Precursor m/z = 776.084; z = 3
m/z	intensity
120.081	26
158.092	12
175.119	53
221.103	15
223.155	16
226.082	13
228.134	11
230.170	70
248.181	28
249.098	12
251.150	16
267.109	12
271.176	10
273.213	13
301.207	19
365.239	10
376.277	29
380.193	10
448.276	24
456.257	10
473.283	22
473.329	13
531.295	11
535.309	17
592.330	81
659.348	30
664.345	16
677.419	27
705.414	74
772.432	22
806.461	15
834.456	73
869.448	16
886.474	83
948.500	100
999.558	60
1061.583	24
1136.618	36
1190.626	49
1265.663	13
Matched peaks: 175.119 y1, 473.283 y4, 659.348 y6, 772.432 y7, 886.474 y8, 999.558 y9, 1136.618 y10, 1265.663 y11, 301.207 b1, 448.276 b2, 535.309 b3, 592.330 b4, 705.414 b5, 834.456 b6, 948.500 b7, 1061.583 b8, 1190.626 b9, 664.345 b10++, 158.092 y1-NH3, 271.176 y2-NH3, 456.257 y4-NH3, 869.448 y8-NH3, 273.213 a1, 677.419 a5, 806.461 a6, 223.155 HL-CO internal, 228.134 NL internal, 249.098 EH-H2O internal, 251.150 HL internal, 267.109 EH internal, 380.193 LEH internal, 120.081 immonium F, 230.170 intact tag
Proposed sequence: (tmt)-AFSGLENLEHLNLGENAIR (confidence 99%)
Calculated mass: 2325.2280 Da
Matched intensity: 90%
Backbone bonds with an ion: 15 of 18
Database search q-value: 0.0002
Protein match: Leucine-rich repeats and immunoglobulin-like domains 1 (Lrig1, M0RB60)
Location: 406-424
Observed mass: 2325.230 Da
Order not fixed by the main ion series: G14-E15, N16-I18

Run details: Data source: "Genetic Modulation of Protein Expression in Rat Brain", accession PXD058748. Species of origin: Rattus norvegicus. Conditions of this sample: material: whole brain. For digestion, trypsin was used. Fragment spectra were generated by HCD and measured on Orbitrap Fusion.